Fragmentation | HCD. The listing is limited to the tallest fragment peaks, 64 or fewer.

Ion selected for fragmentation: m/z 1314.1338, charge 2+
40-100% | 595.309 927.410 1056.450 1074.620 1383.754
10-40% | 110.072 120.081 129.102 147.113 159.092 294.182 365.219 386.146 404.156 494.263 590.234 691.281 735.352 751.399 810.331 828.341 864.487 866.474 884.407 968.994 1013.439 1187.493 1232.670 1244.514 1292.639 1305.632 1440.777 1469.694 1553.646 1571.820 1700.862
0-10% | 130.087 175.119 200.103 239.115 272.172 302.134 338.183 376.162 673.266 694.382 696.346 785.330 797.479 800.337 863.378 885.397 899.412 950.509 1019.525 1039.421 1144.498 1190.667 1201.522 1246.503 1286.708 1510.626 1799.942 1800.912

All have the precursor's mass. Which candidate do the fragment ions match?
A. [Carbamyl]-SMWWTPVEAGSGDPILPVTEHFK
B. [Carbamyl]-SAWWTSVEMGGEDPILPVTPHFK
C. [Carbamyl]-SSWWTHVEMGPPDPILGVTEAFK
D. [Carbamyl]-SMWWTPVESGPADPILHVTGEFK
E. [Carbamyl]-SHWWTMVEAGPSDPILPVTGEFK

Answer: C
In terms of matched b and y ions, the counts are 2 for A, 2 for B, 26 for C, 2 for D and 2 for E.

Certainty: almost certain
Annotation:
| m/z | ion |
|---|---|
| 147.113 | y1 |
| 294.182 | y2 |
| 365.219 | y3 |
| 494.263 | y4 |
| 595.309 | y5 |
| 694.382 | y6 |
| 751.399 | y7 |
| 864.487 | y8 |
| 1074.620 | y10 |
| 1286.708 | y12 |
| 1383.754 | y13 |
| 1440.777 | y14 |
| 1571.820 | y15 |
| 1700.862 | y16 |
| 1799.942 | y17 |
| 968.994 | y18++ |
| 1019.525 | y19++ |
| 404.156 | b3 |
| 590.234 | b4 |
| 691.281 | b5 |
| 828.341 | b6 |
| 927.410 | b7 |
| 1056.450 | b8 |
| 1187.493 | b9 |
| 1244.514 | b10 |
| 1553.646 | b13 |
| 129.102 | y1-H2O |
| 130.087 | y1-NH3 |
| 386.146 | b3-H2O |
| 673.266 | b5-H2O |
| 810.331 | b6-H2O |
| 376.162 | a3 |
| 899.412 | a7 |
| 1305.632 | p-NH3++ |
| 239.115 | int TH |
| 302.134 | int TEA |
| 338.183 | int THV |
| 110.072 | imm H |
| 120.081 | imm F |
| 159.092 | imm W |